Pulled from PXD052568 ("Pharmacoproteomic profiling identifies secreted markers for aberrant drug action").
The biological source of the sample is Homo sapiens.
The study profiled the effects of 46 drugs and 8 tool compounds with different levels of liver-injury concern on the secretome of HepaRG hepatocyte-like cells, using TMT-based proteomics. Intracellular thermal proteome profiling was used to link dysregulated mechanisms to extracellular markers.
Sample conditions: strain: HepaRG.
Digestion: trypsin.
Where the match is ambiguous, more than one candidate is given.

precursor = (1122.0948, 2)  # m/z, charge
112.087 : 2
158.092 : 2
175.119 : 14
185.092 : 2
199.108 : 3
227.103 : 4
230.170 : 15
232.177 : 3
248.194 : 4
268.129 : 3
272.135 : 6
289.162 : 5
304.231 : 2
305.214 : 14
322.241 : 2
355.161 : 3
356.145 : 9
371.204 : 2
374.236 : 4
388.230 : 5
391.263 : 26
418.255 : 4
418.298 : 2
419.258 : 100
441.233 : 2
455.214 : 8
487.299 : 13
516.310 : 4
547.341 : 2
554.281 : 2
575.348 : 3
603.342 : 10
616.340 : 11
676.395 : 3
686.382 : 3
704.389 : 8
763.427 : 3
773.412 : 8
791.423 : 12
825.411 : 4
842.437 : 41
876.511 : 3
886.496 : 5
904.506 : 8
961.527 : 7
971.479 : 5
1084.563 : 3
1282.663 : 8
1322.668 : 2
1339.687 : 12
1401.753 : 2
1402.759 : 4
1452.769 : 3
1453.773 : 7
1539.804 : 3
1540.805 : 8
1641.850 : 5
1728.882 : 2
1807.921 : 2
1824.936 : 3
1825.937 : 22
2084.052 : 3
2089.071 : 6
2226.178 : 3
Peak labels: 175.119 (y1 +R), 289.162 (y2 +N), 388.230 (y3 +V), 487.299 (y4 +V), 616.340 (y5 +E), 842.437 (y7 +PE), 971.479 (y8 +E), 1084.563 (y9 +L), 1282.663 (y11 +PT), 1339.687 (y12 +G), 1452.769 (y13 +L), 1539.804 (y14 +S), 1824.936 (y17 +PST), 419.258 (b1 +(tmtpro)-N), 516.310 (b2 +P), 603.342 (b3 +S), 704.389 (b4 +T), 791.423 (b5 +S), 904.506 (b6 +L), 961.527 (b7 +G), 1401.753 (b11), 158.092 (y1-17), 272.135 (y2-17), 371.204 (y3-17), 825.411 (y7-17), 1322.668 (y12-17), 1807.921 (y17-17), 686.382 (b4-18), 773.412 (b5-18), 886.496 (b6-18), 391.263 (a1), 575.348 (a3), 676.395 (a4), 763.427 (a5), 876.511 (a6), 185.092 (int PS), 199.108 (int PT), 227.103 (int EP), 356.145 (int EPE), 441.233 (int PTLE), 455.214 (int PEEV), 554.281 (int PEEVV), 112.087 (R-17 immonium), 305.214 (cleaved tag)
Shortlist:
#1 (tmtpro)-NPSTSLGPTLEPEEVVNR | very high
Modified residues: a TMTpro tag on the N-terminus; Mass error: -0.7 ppm; Bonds covered: 15 of 17; Protein: Estradiol 17-beta-dehydrogenase 11 (HSD17B11, Q8NBQ5); Protein positions: 228-245; Organism: Homo sapiens; Measured neutral mass: 2242.175 Da; Order not shown by the fragments: P8-T9, P12-E13